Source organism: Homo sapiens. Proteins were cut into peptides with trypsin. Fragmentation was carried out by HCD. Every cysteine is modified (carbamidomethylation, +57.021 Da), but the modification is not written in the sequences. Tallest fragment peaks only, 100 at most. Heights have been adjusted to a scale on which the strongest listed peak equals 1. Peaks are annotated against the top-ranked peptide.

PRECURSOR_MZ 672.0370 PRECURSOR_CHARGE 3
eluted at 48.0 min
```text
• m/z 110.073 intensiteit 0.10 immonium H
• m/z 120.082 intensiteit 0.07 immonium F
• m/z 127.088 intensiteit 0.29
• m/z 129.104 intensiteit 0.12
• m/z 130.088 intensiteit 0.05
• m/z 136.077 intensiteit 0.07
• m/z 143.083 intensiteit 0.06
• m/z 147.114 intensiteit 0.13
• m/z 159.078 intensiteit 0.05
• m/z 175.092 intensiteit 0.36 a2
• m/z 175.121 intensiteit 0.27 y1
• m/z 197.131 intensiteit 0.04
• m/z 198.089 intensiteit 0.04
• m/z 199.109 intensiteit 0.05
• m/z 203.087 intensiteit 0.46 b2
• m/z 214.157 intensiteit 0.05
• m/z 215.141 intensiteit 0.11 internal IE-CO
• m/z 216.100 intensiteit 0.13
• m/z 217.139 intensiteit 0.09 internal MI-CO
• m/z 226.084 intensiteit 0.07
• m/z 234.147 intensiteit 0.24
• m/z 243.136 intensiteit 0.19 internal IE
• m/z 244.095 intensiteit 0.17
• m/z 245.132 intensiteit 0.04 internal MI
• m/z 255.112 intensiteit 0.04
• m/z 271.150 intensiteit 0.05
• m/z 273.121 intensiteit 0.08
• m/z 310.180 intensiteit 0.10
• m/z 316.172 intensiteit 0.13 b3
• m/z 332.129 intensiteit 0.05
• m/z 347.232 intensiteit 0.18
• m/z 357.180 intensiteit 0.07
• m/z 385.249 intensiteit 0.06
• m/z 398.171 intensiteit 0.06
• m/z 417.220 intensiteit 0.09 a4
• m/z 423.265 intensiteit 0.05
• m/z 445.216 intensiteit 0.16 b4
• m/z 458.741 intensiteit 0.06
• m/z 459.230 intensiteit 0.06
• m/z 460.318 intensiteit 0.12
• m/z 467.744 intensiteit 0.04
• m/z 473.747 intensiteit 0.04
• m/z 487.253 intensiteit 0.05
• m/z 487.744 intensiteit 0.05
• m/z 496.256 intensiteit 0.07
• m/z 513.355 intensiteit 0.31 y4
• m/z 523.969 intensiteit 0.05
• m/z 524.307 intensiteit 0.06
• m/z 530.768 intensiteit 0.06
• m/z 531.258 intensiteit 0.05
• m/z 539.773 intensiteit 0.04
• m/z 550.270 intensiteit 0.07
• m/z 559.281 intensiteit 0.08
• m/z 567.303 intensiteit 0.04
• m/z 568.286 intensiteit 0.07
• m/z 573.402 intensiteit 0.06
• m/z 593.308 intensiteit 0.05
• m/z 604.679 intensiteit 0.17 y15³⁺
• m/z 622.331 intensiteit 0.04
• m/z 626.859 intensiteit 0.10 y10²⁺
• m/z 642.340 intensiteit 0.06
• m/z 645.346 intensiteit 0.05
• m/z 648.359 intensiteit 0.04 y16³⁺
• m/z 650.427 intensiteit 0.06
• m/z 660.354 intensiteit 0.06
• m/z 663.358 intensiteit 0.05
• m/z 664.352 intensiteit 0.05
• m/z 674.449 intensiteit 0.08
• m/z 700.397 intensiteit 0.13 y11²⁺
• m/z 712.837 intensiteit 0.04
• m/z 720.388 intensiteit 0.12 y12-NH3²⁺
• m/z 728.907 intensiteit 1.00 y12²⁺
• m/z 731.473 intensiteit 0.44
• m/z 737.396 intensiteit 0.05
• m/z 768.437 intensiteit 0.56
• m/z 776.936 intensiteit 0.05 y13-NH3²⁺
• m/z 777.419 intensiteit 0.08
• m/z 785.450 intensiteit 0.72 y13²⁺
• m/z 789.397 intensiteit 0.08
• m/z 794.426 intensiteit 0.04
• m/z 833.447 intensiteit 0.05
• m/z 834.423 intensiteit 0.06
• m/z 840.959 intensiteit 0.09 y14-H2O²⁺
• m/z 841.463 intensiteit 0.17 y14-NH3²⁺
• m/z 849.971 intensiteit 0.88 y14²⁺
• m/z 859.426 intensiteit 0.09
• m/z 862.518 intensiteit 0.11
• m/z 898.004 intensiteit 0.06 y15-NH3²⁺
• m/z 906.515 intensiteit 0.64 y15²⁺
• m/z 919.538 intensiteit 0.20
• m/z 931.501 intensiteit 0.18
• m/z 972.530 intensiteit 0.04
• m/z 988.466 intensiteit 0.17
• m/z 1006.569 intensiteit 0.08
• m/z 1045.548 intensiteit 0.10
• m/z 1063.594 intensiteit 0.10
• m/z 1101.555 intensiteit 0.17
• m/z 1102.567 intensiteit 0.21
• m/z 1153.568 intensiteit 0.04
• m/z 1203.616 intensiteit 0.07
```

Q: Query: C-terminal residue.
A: Arginine (R)

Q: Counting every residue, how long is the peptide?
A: Its length is 17 residues.

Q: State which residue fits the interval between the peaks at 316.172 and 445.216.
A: The observed gap, 129.044, agrees with the residue mass of glutamate (E), 129.043.

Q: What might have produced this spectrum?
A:
1. AMIELGFGRQNFHPLKR - 99%